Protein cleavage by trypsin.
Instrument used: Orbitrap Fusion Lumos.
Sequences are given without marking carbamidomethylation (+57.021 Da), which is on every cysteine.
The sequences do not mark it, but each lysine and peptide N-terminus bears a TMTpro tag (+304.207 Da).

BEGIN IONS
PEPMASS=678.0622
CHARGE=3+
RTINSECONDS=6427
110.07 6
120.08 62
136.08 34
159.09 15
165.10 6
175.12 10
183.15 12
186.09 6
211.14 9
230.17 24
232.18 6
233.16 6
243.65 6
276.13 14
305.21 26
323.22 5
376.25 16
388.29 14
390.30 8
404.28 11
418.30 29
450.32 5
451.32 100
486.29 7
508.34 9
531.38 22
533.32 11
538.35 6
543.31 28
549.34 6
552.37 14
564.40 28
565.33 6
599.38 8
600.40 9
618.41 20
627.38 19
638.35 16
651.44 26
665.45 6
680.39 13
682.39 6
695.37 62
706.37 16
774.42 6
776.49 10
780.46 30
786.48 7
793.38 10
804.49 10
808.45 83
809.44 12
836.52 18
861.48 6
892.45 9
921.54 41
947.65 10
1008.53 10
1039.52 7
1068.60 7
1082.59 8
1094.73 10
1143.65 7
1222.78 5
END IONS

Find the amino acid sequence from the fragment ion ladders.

Taking the precursor at m/z 678.0622 with its charge of 3+, we get a neutral mass of 2031.165 Da.

We read the y series from the C-terminus, starting from water plus a proton (19.018):
y1 451.32: +432.30 = K(+304.21)
y2 564.40: +113.08 = L/I
y3 651.44: +87.04 = S
y5 836.52: +185.08 = a mass that would fit A + N, or G + Q
Gap from the last y ion to MH+: 1195.65 = a gap that this step does not resolve

The b-ion series, read from the N-terminus, with a start of 1.007 (one proton):
b1 376.25: +375.24 = A with the terminal +304.21
b3 638.35: +262.10 = a mass that would fit D + F, or M + M
b4 695.37: +57.02 = G
b5 808.45: +113.08 = L/I
b6 921.54: +113.09 = L/I
b7 1068.60: +147.06 = F

Joining the ladders at b 1068.60 and y 836.52: 128.06 = Q

From these steps alone: A[262.10 Da]GLLFQ[185.08 Da]SLK. Any L could be I.

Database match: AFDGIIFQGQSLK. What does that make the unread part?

262.10 Da is FD, whose residues add up to 262.095.
185.08 Da is GQ, whose residues add up to 185.080.
The peptide's calculated mass is 2031.165 Da.

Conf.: near certain, 99%
What each peak is: 451.32 y1, 808.45 b5, 120.08 immonium F, 695.37 b4, 921.54 b6, 780.46 a5, 564.40 y2, 651.44 y3, 305.21 whole tag, 836.52 y5, 376.25 b1, 638.35 b3, 276.13 FQ internal, 1068.60 b7, 186.09 QG internal